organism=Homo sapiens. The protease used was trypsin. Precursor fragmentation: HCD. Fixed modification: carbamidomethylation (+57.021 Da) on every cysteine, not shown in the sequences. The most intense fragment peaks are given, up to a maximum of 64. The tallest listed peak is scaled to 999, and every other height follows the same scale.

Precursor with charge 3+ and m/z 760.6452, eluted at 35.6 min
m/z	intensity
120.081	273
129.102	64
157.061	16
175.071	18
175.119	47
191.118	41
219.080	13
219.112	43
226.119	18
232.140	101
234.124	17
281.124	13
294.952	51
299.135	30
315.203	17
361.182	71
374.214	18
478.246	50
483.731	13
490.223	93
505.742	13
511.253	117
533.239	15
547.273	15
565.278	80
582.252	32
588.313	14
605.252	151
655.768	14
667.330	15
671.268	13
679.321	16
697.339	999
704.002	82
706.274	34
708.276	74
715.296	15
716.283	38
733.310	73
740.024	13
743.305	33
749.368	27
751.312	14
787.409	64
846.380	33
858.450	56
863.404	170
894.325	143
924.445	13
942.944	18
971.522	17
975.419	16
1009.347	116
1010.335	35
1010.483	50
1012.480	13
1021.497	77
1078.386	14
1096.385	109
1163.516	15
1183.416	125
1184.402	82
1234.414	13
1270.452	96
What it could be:
1. KFAMSPSNFSSSDCQ[Deamidated]DEEGR: 0.99
Error: +1.4 ppm
Share of listed intensity explained: 48%
Cleavages seen: 14 of 19
Protein match: DNA polymerase subunit gamma-2 (POLG2, Q9UHN1)
Location: 265-284
Measured neutral mass: 2278.914 Da
Order not shown by the fragments: K1-M4, P6-S7, C14-Q15
Peaks accounted for:
mz,ion
120.081,imm F
157.061,int SS-H2O
175.071,int SS
175.119,y1
191.118,int FA-CO
219.080,int MS
219.112,int FA
232.140,y2
281.124,int PSN-H2O
299.135,int PSN
361.182,y3
478.246,b4
490.223,y4
505.742,b9++
533.239,int PSNFS
547.273,b5-H2O
565.278,b5
605.252,y5
716.283,y6-H2O
749.368,b7
846.380,b8-NH3
863.404,b8
894.325,y7
1009.347,y8
1010.483,b9
1078.386,y9-H2O
1096.385,y9
1183.416,y10
1270.452,y11